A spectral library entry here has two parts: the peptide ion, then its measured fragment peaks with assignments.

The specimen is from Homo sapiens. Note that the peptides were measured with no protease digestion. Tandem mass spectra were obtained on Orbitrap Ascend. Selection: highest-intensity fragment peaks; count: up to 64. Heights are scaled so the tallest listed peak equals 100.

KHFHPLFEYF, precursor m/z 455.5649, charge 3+
110.0714	6	immonium H
119.0492	4	?
120.0808	100	immonium F
123.0806	3	?
129.1023	8	?
131.0494	3	?
133.0859	8	?
136.0758	47	immonium Y
139.0753	2	?
166.0865	42	y1
167.0705	2	?
169.0860	2	?
177.1125	2	?
183.1491	7	int(PL-CO)
184.0733	4	?
189.1241	3	?
211.1445	5	int(PL)
231.1245	5	?
248.0340	3	?
266.1615	3	b2
268.1091	2	?
268.2471	3	?
277.1190	4	int(FE)
285.1346	8	int(HF)
292.0609	3	?
324.1741	3	b5²⁺
336.0863	3	?
358.2099	5	?
366.7188	10	?
380.1135	4	?
390.2036	4	int(LFE)
395.2218	2	b3-H2O
404.1825	3	?
422.1932	4	int(HFH)
437.1231	3	?
437.2573	3	?
440.1832	3	y3-H2O
450.1894	3	?
459.2628	3	?
487.2570	8	int(PLFE)
504.7738	10	?
522.2933	3	a4
532.2786	4	b4-H2O
535.3453	3	?
541.2610	2	y8-H2O²⁺
550.2902	11	b4
577.3047	3	?
600.3061	4	b9²⁺
616.3054	4	?
665.4063	2	?
666.3554	2	?
674.3566	2	?
692.2501	2	?
697.3635	3	?
721.4211	9	?
752.4128	3	?
760.4282	19	b6
763.2827	4	?
879.4997	13	a7
907.4971	18	b7
908.4429	5	?
1008.5444	6	a8
1036.5347	55	b8
1171.6035	12	?
Match probability: 99%